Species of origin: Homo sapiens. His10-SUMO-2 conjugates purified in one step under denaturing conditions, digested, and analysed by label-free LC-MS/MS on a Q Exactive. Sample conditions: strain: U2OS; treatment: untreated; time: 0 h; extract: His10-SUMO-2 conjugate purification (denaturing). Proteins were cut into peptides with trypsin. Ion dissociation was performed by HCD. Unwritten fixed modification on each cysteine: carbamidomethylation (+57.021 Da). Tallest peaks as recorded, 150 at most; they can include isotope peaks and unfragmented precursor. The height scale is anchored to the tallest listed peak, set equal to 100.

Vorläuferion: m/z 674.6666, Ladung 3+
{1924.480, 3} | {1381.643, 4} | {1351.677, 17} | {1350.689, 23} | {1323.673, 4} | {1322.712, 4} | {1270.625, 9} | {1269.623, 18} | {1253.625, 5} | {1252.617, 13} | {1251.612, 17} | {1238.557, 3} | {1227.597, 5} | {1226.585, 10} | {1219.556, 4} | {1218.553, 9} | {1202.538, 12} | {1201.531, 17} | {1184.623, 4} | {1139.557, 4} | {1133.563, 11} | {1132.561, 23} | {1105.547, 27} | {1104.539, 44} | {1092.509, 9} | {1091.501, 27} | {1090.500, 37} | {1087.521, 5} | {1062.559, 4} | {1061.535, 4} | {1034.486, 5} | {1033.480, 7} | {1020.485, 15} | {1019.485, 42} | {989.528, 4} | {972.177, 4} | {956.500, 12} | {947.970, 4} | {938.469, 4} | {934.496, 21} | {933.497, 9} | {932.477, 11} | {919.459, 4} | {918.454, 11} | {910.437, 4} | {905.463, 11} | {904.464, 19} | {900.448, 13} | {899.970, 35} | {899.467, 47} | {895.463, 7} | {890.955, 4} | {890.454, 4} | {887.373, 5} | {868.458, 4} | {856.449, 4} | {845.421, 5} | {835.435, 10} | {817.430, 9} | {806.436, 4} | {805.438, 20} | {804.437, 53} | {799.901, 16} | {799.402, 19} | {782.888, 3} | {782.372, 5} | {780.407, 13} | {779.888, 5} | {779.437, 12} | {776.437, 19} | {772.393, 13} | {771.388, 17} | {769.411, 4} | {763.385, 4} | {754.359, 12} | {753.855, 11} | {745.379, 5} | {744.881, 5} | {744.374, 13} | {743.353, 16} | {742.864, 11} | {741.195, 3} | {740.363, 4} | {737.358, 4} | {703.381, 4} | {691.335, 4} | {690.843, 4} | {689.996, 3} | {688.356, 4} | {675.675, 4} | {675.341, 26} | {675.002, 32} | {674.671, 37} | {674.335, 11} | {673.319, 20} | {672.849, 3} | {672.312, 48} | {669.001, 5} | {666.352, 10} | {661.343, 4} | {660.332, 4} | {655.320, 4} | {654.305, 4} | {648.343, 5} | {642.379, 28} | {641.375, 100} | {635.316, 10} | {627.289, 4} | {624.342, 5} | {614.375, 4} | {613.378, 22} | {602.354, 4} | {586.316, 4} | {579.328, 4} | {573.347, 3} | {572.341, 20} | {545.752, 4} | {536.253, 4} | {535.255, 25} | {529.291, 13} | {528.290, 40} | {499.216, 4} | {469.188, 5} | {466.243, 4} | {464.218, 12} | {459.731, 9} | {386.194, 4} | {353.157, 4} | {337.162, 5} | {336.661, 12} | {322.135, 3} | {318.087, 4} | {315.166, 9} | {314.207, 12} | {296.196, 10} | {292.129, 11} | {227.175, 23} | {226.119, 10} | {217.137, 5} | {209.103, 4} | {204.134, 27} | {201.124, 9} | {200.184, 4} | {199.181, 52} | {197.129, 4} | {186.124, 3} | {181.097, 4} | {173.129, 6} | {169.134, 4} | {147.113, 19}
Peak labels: 147.113 [y1] | 204.134 [y2] | 464.218 [y4] | 535.255 [y5] | 672.312 [y6] | 336.661 [y6^2+] | 771.388 [y7] | 386.194 [y7^2+] | 918.454 [y8] | 459.731 [y8^2+] | 1033.480 [y9] | 1090.500 [y10] | 545.752 [y10^2+] | 1218.553 [y11] | 1381.643 [y12] | 528.290 [b4] | 641.375 [b5] | 804.437 [b6] | 989.528 [b8] | 1104.539 [b9] | 1251.612 [b10] | 1350.689 [b11] | 744.374 [b12^2+] | 779.888 [b13^2+] | 845.421 [b14^2+] | 186.124 [y2-H2O] | 315.166 [y3-H2O] | 654.305 [y6-H2O] | 754.359 [y7-NH3] | 900.448 [y8-H2O] | 1201.531 [y11-NH3] | 624.342 [b5-NH3] | 1087.521 [b9-NH3] | 613.378 [a5] | 776.437 [a6] | 669.001 [p-NH3^3+] | 674.671 [p^3+] | 209.103 [internal HA] | 292.129 [internal YQ] | 469.188 [internal HAME] | 337.162 [y6^2+ 13C] | 529.291 [b4 13C] | 642.379 [b5 13C] | 673.319 [y6 13C] | 675.002 [p^3+ 13C] | 675.341 [p^3+ 13C2] | 675.675 [p^3+ 13C3] | 744.881 [b12^2+ 13C] | 745.379 [b12^2+ 13C2] | 772.393 [y7 13C] | 805.438 [b6 13C] | 806.436 [b6 13C2] | 919.459 [y8 13C] | 1034.486 [y9 13C] | 1091.501 [y10 13C] | 1092.509 [y10 13C2] | 1105.547 [b9 13C] | 1202.538 [y11-NH3 13C] | 1219.556 [y11 13C] | 1252.617 [b10 13C] | 1253.625 [b10 13C2]
Best match: [Carbamyl]-LRSQLYQGDFVHAMEGK 99%
Modifications: carbamylation on the N-terminus | Error: -0.5 ppm | Bond coverage: 13 of 16